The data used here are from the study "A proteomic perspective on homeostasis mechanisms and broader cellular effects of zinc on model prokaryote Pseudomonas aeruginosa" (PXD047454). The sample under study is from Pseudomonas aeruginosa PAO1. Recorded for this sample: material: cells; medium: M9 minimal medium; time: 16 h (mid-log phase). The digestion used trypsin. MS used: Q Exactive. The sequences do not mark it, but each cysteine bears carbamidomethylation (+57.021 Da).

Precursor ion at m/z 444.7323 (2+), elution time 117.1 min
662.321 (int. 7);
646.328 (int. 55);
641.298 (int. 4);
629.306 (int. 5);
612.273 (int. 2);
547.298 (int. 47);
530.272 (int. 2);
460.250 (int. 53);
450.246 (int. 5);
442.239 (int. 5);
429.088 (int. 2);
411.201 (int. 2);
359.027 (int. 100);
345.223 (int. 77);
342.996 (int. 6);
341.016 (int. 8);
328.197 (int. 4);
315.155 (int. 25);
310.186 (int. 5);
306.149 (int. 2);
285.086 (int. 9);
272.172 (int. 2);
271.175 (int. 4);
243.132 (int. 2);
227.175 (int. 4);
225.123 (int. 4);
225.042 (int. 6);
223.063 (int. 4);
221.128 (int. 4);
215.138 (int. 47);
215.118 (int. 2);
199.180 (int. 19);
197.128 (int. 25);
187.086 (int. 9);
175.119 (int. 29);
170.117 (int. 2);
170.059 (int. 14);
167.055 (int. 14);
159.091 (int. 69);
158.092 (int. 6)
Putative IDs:
* ELWDGLR	99%
Molecular formula: C40H61N11O12
Theoretical neutral mass: 887.4501 Da
Error: -0.1 ppm
Share of listed intensity explained: 56%
Backbone bonds with an ion: 4 of 6
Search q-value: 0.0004
Species: Pseudomonas aeruginosa
Order not shown by the fragments: E1-L2, G5-L6
Fragment annotation:
  175.119 y1+
  345.223 y3+
  460.250 y4+
  646.328 y5+
  243.132 b2+
  158.092 y1-NH3+
  271.175 y2-NH3+
  328.197 y3-NH3+
  442.239 y4-H2O+
  629.306 y5-NH3+
  315.155 y5-NH3++
  225.123 b2-H2O+
  411.201 b3-H2O+
  215.138 a2+
  159.091 imm W